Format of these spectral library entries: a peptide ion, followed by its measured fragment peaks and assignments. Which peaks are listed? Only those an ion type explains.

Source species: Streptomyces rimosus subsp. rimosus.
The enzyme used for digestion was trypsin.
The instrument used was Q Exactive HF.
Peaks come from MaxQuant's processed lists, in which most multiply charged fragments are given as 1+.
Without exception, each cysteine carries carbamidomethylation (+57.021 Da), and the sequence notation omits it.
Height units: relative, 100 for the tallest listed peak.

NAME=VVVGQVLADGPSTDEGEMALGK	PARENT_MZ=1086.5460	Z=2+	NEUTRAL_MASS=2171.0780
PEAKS
171.1497=16% = a2
186.0879=17% = internal-GQ
199.1448=33% = b2
204.1350=21% = y2
285.1569=57% = internal-VGQ
298.2135=13% = b3
317.2200=14% = y3
384.2257=36% = internal-VVGQ
388.2571=16% = y4
398.2393=10% = internal-GQVL
455.3024=10% = a5
466.2685=12% = b5-NH3
483.2942=44% = b5
519.2994=18% = y5
582.3630=26% = b6
695.4514=8% = b7
705.3633=21% = y7
834.4071=21% = y8
949.4308=12% = y9
1050.4807=9% = y10
1234.5662=39% = y12
1291.5889=100% = y13
1406.6152=62% = y14
1477.6530=75% = y15
1590.7380=72% = y16
1689.8080=24% = y17
1874.8925=8% = y19
//
Conf.: 0.99

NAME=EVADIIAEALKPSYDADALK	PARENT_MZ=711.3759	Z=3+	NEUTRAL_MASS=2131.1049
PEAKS
147.1133=9% = y1
185.1292=5% = internal-IA
187.0721=10% = internal-AD
201.0879=9% = internal-AE
201.1240=57% = a2
211.1084=9% = b2-H2O
229.1190=15% = b2
242.1869=6% = y2-H2O
260.1980=5% = y2
272.1250=19% = internal-AEA
282.1456=9% = b3-H2O
300.1563=13% = b3
314.1709=8% = internal-IAE
331.2351=7% = y3
385.2085=16% = internal-IAEA
397.1732=29% = b4-H2O
413.2420=6% = internal-ADII
510.2579=7% = b5-H2O
517.3003=9% = y5
649.2484=7% = internal-PSYDAD
882.4240=5% = y8
961.4664=9% = y9-H2O
979.4756=100% = y9
1107.5702=26% = y10
1220.6556=9% = y11
1291.6930=12% = y12
1420.7343=23% = y13
1491.7729=29% = y14
1604.8567=23% = y15
1717.9337=6% = y16
1832.9718=9% = y17
1904.0056=14% = y18
//
Conf.: 0.99

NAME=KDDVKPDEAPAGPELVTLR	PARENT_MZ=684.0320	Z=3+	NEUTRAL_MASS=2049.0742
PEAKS
141.1025=12% = internal-AP-CO
169.0975=11% = internal-AP
175.1195=9% = y1
213.0874=9% = internal-PD
213.1600=7% = internal-LV
226.1193=9% = b2-H2O
227.1028=7% = b2-NH3
244.1297=6% = b2
342.1298=8% = b3-NH3
359.1567=7% = b3
389.2509=12% = y3
413.1671=14% = internal-PDEA
458.2258=9% = b4
488.3206=17% = y4
586.3219=12% = b5
601.4041=24% = y5
730.4481=15% = y6
827.5007=68% = y7
884.5217=79% = y8
955.5602=48% = y9
970.4853=10% = a9
980.4725=5% = b9-H2O
998.4809=41% = b9
1052.6127=100% = y10
1166.5721=11% = b11
1223.5903=8% = b12
1464.7695=10% = y14
//
Conf.: 0.99

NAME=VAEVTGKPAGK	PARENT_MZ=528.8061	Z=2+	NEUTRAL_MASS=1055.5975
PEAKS
74.0606=4% = imm. T
84.0818=12% = imm. K-NH3
102.0556=13% = imm. E
129.1028=32% = y1-H2O
130.0865=3% = y1-NH3
143.1185=67% = a2
147.1130=5% = y1
171.1134=93% = b2
173.0926=7% = internal-AE-CO
183.1130=7% = internal-VT-H2O
186.1243=17% = y2-H2O
201.0876=28% = internal-AE
201.1239=24% = internal-VT
204.1350=9% = y2
211.1077=4% = internal-EV-H2O
229.1190=9% = internal-EV
272.1599=5% = a3
287.1726=16% = internal-TGK
300.1563=61% = b3
354.2141=13% = y4-H2O
372.2256=86% = y4
401.2047=3% = internal-AEVT
500.3210=5% = y5
557.3420=32% = y6
640.3763=4% = y7-H2O
658.3905=100% = y7
757.4598=57% = y8
868.4913=33% = y9-H2O
886.5031=43% = y9
957.5380=38% = y10
//
Conf.: 0.99